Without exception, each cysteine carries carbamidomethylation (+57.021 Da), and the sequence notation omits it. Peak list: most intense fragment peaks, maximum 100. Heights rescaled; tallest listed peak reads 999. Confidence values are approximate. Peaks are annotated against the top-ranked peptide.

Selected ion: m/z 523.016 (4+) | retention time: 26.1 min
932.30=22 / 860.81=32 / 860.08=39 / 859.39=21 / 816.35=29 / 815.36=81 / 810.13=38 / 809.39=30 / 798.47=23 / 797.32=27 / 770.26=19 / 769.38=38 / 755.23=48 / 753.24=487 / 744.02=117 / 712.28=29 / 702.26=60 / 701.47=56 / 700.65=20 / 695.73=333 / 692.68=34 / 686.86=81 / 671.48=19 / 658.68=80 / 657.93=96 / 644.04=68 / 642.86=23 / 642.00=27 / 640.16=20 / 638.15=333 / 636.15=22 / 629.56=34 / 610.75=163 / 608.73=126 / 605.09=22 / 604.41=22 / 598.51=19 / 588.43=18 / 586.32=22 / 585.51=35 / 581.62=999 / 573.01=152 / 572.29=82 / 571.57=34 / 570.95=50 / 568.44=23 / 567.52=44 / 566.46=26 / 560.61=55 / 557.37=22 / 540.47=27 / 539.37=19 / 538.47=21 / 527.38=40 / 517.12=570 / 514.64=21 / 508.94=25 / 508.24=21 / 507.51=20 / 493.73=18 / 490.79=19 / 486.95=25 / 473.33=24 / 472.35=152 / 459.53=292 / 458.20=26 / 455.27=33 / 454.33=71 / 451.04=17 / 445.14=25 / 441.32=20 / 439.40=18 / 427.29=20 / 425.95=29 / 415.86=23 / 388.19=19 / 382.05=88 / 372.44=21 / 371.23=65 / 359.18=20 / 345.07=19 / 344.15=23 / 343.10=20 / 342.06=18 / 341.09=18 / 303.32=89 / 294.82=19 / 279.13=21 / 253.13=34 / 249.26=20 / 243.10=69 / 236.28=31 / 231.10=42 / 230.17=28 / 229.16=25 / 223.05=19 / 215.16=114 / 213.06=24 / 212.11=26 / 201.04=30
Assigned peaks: 303.32 y2; 459.53 y7^2+; 517.12 y8^2+; 581.62 y9^2+; 638.15 y10^2+; 695.73 y11^2+; 753.24 y12^2+; 243.10 b2; 371.23 b3; 472.35 b4; 815.36 b7; 572.29 y9-H2O^2+; 382.05 y9-H2O^3+; 744.02 y12-H2O^2+; 215.16 a2; 473.33 b4 isotope; 816.35 b7 isotope
Leading candidate: LEQTLDDLEDSLEREKR (prob. 0.99)
Mods: none
Monoisotopic mass: 2088.0335 Da
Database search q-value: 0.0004
From protein: Myosin-4 (unc-54, P02566)
Residues: 1036-1052
Taxon: Caenorhabditis elegans
Order not shown by the fragments: L1-E2, S11-E15, K16-R17

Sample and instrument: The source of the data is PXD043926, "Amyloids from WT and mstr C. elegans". Taxon: Caenorhabditis elegans. Young adult worms homogenized in NP-40 lysis buffer, Benzonase-treated; insoluble pellet washed, amyloids recovered in water washes and salted out with 200 mM NaCl; trypsin and chymotrypsin digestion; Orbitrap Fusion Lumos LC-MS/MS. Experimental condition: strain: N2; genotype: wild type; material: whole worms; time: young adult; extract: amyloid enrichment (water-recovered, NaCl-precipitated insoluble fraction). Digestion enzyme: trypsin. For these measurements the instrument was Orbitrap Fusion Lumos and fragmentation was done by HCD. Low-resolution MS/MS; allow 0.5 m/z on fragment masses.